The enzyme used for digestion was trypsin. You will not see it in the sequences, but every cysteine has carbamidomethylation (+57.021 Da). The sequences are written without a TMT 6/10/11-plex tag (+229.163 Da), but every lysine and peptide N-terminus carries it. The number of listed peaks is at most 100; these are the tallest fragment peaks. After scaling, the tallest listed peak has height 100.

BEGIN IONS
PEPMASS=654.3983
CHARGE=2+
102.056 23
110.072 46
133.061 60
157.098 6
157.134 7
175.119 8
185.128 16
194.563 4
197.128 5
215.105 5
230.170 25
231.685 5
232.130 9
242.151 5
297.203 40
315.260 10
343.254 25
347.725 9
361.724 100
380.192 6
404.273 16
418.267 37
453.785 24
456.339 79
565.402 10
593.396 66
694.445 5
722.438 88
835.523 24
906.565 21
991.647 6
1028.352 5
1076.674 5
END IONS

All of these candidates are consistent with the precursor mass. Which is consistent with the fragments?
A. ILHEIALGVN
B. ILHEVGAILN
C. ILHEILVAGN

Candidate A.

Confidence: very strong, 99%
Ion assignments: 102.056 [E immonium]; 110.072 [H immonium]; 133.061 [y1]; 157.098 [internal-GV]; 157.134 [internal-IA-CO]; 185.128 [internal-IA]; 215.105 [y2-NH3]; 230.170 [intact tag]; 232.130 [y2]; 242.151 [internal-ALG]; 315.260 [a1]; 343.254 [b1]; 380.192 [internal-LHE]; 418.267 [b5++]; 453.785 [b6++]; 456.339 [b2]; 565.402 [a3]; 593.396 [b3]; 694.445 [a4]; 722.438 [b4]; 835.523 [b5]; 906.565 [b6]; 1076.674 [b8]